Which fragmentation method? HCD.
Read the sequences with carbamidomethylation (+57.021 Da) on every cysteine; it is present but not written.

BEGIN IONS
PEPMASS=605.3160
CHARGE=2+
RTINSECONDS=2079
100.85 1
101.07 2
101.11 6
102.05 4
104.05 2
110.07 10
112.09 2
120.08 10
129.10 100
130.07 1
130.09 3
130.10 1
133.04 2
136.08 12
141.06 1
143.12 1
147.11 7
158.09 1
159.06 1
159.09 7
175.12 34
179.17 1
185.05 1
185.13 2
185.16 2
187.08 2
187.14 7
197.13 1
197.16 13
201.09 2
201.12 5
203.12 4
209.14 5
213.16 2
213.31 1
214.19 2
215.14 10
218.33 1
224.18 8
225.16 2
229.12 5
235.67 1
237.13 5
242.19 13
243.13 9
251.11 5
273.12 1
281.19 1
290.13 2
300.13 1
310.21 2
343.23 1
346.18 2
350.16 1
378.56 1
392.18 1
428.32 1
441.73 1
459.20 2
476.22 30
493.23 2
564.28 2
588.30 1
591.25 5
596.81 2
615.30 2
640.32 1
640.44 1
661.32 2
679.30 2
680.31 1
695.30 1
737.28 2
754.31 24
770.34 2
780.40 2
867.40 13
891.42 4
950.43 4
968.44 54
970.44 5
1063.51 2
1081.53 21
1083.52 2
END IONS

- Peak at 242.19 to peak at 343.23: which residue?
  Delta = 101.04; match: threonine (T) (residue mass 101.05).

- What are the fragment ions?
  y1 (175.12), y3 (476.22), y4 (591.25), y5 (754.31), y6 (867.40), y7 (968.44), y8 (1081.53), b2 (242.19), b3 (343.23), y1-17 (158.09), y2-17 (273.12), y3-17 (459.20), y5-17 (737.28), y7-18 (950.43), b2-18 (224.18), b2-17 (225.16), a1 (101.11), a2 (214.19), p-17^2 (596.81), internal-LT-28 (187.14), internal-LT-18 (197.13), internal-LT (215.14), internal-TIYD (493.23), imm. R-17 (112.09), imm. Y (136.08), imm. W (159.09)

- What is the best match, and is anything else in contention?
  KLTIYDWDR
Chance of being right: 99%
Close rivals: n/a

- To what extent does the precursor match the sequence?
  We calculate m/z 605.3168, so the error is -1.3 ppm.

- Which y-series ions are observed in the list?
  y1, y3, y4, y5, y6, y7 and y8.